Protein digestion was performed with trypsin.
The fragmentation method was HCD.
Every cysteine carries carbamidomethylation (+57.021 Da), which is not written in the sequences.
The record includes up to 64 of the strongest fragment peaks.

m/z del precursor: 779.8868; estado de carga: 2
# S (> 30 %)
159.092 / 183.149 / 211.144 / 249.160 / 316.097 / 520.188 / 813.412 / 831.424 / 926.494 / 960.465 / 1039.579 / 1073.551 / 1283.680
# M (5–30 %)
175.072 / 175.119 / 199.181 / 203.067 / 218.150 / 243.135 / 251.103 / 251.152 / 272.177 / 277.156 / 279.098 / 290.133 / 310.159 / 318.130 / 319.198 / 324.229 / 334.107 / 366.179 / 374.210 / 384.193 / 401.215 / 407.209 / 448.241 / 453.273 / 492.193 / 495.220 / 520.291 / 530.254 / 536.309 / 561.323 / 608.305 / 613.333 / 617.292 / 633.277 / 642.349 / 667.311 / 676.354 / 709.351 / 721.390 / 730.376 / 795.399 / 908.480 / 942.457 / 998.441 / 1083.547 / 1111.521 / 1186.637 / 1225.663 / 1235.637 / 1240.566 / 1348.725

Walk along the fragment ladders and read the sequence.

From precursor m/z 779.8868 and charge 2+, the neutral mass comes to 1557.759 Da.

The y series goes from the C-terminus, and its starting value is water plus a proton (19.018):
y2 218.150: +199.132 = a gap consistent with A + K
y3 319.198: +101.048 = T
y4 448.241: +129.043 = E
y5 561.323: +113.082 = L/I
y6 676.354: +115.031 = D
y7 813.412: +137.058 = H
y8 926.494: +113.082 = L/I
y9 1039.579: +113.085 = L/I
y10 1225.663: +186.084 = W
Delta (MH+ - last y): 333.10 = a gap consistent with M(+15.99) + W

b ladder from the N-terminus, baseline proton = 1.007:
b2 203.067: +202.060 = a gap consistent with A + M, or D + S
b3 334.107: +131.040 = M
b4 520.188: +186.081 = W
b5 633.277: +113.089 = L/I
b? 998.441: +365.164 = residues left unassigned
b? 1111.521: +113.080 = L/I
b? 1240.566: +129.045 = E
Remainder from the last b ion to MH+ minus water: 300.19 = residues left unassigned

Partial sequence: (202.060 Da)MWLLHDLET(199.132 Da). L = Leu or Ile.

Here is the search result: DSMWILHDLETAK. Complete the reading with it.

- DS: calculated 202.059, observed 202.060
- AK: calculated 199.132, observed 199.132
Calculated mass 1557.750 Da; observed 1557.759 Da.

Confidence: confident
Ions assigned: 218.150 (y2); 319.198 (y3); 448.241 (y4); 561.323 (y5); 676.354 (y6); 813.412 (y7); 407.209 (y7++); 926.494 (y8); 1039.579 (y9); 520.291 (y9++); 1225.663 (y10); 613.333 (y10++); 203.067 (b2); 334.107 (b3); 520.188 (b4); 633.277 (b5); 998.441 (b8); 1111.521 (b9); 1240.566 (b10); 795.399 (y7-H2O); 908.480 (y8-H2O); 316.097 (b3-H2O); 175.072 (a2); 492.193 (a4); 366.179 (int. LHD); 495.220 (int. HDLE); 159.092 (immonium W)
Another precursor seems to contribute: YLPIIETLSEPER (2+), giving 175.119 (y1); 277.156 (b2); 374.210 (b3); 401.215 (y3); 530.254 (y4); 617.292 (y5); 730.376 (y6); 831.424 (y7); 960.465 (y8); 1073.551 (y9); 1186.637 (y10); 1283.680 (y11)